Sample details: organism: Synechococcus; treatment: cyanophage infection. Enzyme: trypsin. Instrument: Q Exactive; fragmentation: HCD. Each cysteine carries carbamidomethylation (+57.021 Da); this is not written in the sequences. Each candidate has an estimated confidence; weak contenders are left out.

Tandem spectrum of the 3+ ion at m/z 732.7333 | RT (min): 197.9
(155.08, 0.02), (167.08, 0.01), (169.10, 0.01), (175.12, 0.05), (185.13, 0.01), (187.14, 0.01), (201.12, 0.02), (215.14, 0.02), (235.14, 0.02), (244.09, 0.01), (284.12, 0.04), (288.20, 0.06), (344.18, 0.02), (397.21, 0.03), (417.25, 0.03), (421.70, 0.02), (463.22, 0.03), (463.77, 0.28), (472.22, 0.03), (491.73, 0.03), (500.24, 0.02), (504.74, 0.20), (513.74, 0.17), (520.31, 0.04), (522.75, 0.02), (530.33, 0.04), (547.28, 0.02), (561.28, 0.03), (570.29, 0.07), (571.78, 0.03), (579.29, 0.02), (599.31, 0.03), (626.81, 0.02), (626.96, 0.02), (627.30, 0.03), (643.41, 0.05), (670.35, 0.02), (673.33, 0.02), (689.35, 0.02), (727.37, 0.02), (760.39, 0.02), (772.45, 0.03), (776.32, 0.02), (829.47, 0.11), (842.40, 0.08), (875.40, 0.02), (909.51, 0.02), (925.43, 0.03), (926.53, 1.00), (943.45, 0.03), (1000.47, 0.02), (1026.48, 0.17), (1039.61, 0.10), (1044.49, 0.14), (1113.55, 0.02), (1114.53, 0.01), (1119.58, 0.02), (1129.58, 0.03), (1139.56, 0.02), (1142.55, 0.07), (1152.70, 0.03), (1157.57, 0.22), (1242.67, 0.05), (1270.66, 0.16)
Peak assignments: 175.12 is y_1, 288.20 is y_2, 417.25 is y_3, 530.33 is y_4, 643.41 is y_5, 772.45 is y_6, 829.47 is y_7, 926.53 is y_8, 463.77 is y_8^2+, 1039.61 is y_9, 520.31 is y_9^2+, 1152.70 is y_10, 599.31 is b_5, 670.35 is b_6, 727.37 is b_7, 842.40 is b_8, 421.70 is b_8^2+, 943.45 is b_9, 472.22 is b_9^2+, 1044.49 is b_10, 522.75 is b_10^2+, 1157.57 is b_11, 579.29 is b_11^2+, 1270.66 is b_12, 925.43 is b_9-18, 463.22 is b_9-18^2+, 1026.48 is b_10-18, 513.74 is b_10-18^2+, 1139.56 is b_11-18, 570.29 is b_11-18^2+, 1129.58 is a_11, 1242.67 is a_12, 155.08 is int. PG, 187.14 is int. TL-28, 215.14 is int. TL, 244.09 is int. DAG, 284.12 is int. PGE, 397.21 is int. LPGE, 500.24 is int. RVED
ID: VRVEDAGDTTLLPGELIELR
Confidence in the match: confident, 99%
Elemental formula: C95H162N26O33; Precursor mass error: -0.8 ppm; Matched intensity: 82%; Cleavages seen: 15 of 19; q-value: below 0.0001; Precursor neutral mass: 2195.178 Da; Stretches of unproven order: V1-D5